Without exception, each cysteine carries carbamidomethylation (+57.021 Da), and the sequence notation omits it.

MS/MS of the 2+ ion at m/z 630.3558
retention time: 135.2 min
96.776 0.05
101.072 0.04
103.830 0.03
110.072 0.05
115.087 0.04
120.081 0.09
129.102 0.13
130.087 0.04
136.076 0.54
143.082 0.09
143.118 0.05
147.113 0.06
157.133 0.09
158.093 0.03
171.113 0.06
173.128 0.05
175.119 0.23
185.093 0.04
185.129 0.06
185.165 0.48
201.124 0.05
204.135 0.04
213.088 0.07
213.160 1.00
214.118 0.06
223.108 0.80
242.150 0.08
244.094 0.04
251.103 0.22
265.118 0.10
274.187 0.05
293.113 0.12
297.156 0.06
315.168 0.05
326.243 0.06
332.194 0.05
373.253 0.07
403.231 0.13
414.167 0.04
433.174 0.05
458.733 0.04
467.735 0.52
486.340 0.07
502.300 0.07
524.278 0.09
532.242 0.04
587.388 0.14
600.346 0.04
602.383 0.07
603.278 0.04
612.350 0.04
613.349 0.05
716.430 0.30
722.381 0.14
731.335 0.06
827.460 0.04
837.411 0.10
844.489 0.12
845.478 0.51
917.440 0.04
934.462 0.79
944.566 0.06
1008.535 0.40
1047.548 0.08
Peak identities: imm. Q 101.072 | y1-H2O+ 129.102 | y1-NH3+ 130.087 | imm. Y 136.076 | int VA-CO 143.118 | y1+ 147.113 | int VA 171.113 | int PD-CO 185.093 | a2+ 185.165 | y2+ 204.135 | int PD 213.088 | b2+ 213.160 | y3-NH3+ 315.168 | b3+ 326.243 | y3+ 332.194 | y4+ 403.231 | int PDGY 433.174 | y9-H2O++ 458.733 | y9++ 467.735 | y5+ 502.300 | y10++ 524.278 | int PDGYV 532.242 | int PDGYVA 603.278 | y7+ 722.381 | y8+ 837.411 | y9-NH3+ 917.440 | y9+ 934.462 | y10+ 1047.548
Putative IDs:
- VLIPDGYVAQGK - 99%
Modifications: none | Elemental formula: C58H94N14O17 | Error: +3.9 ppm | Matched intensity: 52% | Bonds covered: 9 of 11 | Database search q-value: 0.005 | Observed mass: 1258.697 Da | Cleavage: one end was not made by the enzyme | Residues whose order the peaks leave open: V1-L2, G6-Y7

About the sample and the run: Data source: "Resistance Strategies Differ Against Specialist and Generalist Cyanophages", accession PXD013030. Conditions of this sample: organism: Synechococcus; treatment: cyanophage infection. Digestion was done with trypsin. Mass spectrometer Q Exactive, fragmentation HCD.